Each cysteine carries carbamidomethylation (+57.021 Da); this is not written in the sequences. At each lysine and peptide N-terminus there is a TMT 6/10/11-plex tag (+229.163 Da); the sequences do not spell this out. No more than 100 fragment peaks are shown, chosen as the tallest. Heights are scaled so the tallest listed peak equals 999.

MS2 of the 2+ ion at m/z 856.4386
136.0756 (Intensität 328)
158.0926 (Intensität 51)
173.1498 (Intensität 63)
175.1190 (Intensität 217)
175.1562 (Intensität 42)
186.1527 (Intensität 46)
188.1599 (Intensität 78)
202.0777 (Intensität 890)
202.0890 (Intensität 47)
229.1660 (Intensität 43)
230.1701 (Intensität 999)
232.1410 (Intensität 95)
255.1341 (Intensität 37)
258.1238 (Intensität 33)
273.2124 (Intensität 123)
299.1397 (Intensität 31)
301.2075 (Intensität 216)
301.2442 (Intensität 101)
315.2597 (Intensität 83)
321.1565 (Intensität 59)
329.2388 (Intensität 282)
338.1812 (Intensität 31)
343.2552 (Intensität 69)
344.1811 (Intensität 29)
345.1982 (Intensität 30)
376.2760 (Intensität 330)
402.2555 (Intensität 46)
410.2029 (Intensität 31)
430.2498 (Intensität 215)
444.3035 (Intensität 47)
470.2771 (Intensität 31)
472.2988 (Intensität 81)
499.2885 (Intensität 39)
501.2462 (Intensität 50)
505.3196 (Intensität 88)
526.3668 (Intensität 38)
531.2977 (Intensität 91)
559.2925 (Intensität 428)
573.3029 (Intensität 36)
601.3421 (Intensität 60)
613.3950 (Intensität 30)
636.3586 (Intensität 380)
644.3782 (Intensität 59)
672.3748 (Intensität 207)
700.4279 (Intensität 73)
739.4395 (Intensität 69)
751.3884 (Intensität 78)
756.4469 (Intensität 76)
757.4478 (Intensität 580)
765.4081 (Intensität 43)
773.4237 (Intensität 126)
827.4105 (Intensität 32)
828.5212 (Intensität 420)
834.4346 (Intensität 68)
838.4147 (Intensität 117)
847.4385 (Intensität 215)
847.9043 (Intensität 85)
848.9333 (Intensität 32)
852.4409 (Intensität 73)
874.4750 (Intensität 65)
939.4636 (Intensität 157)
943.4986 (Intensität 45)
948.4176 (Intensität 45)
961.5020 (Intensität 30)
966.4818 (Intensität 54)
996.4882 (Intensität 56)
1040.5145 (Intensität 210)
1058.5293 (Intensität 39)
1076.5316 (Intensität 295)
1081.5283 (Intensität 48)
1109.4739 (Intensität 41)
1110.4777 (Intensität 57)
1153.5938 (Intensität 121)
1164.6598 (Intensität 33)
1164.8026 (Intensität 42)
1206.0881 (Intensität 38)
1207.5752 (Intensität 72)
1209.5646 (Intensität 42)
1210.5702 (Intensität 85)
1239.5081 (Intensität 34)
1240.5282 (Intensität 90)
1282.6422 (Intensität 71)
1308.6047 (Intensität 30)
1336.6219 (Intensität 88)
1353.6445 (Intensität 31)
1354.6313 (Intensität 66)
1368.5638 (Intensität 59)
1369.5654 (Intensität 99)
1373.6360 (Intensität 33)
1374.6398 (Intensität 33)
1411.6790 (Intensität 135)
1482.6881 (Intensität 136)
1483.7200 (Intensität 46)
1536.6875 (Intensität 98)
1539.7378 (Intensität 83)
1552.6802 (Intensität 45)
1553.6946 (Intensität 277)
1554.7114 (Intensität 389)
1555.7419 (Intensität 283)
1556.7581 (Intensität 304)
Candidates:
1. AEEITTSDMEK - strong, 90%
Molecular formula: C66[13C]8H124N14[15N]2O27S
Precursor error: -7.3 ppm
Bonds covered: 10 of 10
Matched peaks:
tag ion: 230.1701
a1+: 273.2124
b1+: 301.2075
EIT internal: 344.1811
y1+: 376.2760
a2+: 402.2555
b2+: 430.2498
y2+: 505.3196
a3+: 531.2977
b3+: 559.2925
y3+: 636.3586
a4+: 644.3782
b4+: 672.3748
y4+: 751.3884
b5+: 773.4237
y5+: 838.4147
precursor-H2O++: 847.4385
b6+: 874.4750
y6+: 939.4636
b7-H2O+: 943.4986
b7+: 961.5020
y7+: 1040.5145
b8-H2O+: 1058.5293
b8+: 1076.5316
y8+: 1153.5938
b9+: 1207.5752
y9+: 1282.6422
b10+: 1336.6219
y10+: 1411.6790

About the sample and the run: The sample is from Chryseobacterium sp. P567. Recorded for this sample: strain: WX1; material: cells; time: 24 h; medium: doxycycline degradation medium. Peptides were generated by digestion with trypsin. Instrument: Orbitrap Exploris 480 (fragmentation by HCD).